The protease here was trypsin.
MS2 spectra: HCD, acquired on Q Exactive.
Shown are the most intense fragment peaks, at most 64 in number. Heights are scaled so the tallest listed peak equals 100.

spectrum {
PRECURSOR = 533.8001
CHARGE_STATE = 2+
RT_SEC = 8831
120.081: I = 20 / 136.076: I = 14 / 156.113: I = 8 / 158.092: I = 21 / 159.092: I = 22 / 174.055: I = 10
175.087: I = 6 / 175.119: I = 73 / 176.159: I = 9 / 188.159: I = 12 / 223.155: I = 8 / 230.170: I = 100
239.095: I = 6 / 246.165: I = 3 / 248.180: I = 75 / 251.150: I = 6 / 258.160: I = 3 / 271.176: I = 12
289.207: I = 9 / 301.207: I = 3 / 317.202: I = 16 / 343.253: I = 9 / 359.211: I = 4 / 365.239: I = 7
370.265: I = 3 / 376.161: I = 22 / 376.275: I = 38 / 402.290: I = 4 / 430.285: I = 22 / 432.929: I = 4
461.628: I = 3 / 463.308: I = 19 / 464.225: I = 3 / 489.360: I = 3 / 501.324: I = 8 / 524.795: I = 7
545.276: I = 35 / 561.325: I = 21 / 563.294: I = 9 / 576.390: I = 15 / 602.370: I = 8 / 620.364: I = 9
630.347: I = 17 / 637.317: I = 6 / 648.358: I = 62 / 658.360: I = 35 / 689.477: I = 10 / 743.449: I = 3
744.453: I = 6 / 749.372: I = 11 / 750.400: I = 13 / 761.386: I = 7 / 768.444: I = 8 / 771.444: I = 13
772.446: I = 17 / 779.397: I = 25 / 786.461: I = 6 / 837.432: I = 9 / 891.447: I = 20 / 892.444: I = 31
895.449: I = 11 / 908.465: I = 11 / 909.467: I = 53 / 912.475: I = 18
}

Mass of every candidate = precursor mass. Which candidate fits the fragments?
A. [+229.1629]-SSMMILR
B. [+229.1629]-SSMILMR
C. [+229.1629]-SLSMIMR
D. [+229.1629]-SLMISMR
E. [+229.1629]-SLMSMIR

Answer: E ([+229.1629]-SLMSMIR). Count the b and y ions that match: 4 for A, 4 for B, 6 for C, 6 for D and 8 for E.

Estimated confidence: 0.99
Fragment annotation:
  230.170 tag ion
  175.119 y1
  648.358 b4
  779.397 b5
  430.285 b2
  158.092 y1-17
  561.325 b3
  630.347 b4-18
  317.202 b1
  750.400 y6
  271.176 y2-17
  620.364 a4
  289.207 a1
  761.386 b5-18
  524.795 parent-18^2
  637.317 y5
  402.290 a2